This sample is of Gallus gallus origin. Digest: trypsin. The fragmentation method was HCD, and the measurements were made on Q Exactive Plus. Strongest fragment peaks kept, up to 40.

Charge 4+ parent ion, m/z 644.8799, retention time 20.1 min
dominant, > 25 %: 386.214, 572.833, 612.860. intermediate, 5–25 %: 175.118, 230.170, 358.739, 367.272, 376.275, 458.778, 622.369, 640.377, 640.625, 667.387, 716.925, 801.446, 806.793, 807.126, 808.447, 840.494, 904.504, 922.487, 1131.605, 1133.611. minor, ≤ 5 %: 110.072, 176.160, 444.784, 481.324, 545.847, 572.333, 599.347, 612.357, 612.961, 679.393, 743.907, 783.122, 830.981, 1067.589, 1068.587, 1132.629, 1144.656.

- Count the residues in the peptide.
  The peptide is 14 residues long.

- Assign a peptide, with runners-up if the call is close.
  1. [+229.1629]-K[+229.1629]EAELDVNEELDK[+229.1629]K[+229.1629] (confidence 0.99)

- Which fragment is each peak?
  230.170 -> tag ion; 358.739 -> b2^2; 367.272 -> y2^2; 376.275 -> y1; 458.778 -> b4^2; 481.324 -> y4^2; 545.847 -> y5^2; 572.833 -> b6^2; 622.369 -> b7^2; 640.377 -> parent-H2O^4; 640.625 -> parent-NH3^4; 667.387 -> y7^2; 679.393 -> b8^2; 716.925 -> y8^2; 743.907 -> b9^2; 830.981 -> y10^2; 922.487 -> b12^2; 1144.656 -> b6

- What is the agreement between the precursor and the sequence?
  The theoretical value, m/z 644.8793, yields a relative error of +1.0 ppm.

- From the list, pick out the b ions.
  b2, b4, b6, b7, b8, b9 and b12.

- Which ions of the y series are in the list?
  y1, y2, y4, y5, y7, y8 and y10.

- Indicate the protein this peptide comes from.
  Lissencephaly-1 homolog (PAFAH1B1, Q9PTR5), residues 33 to 46.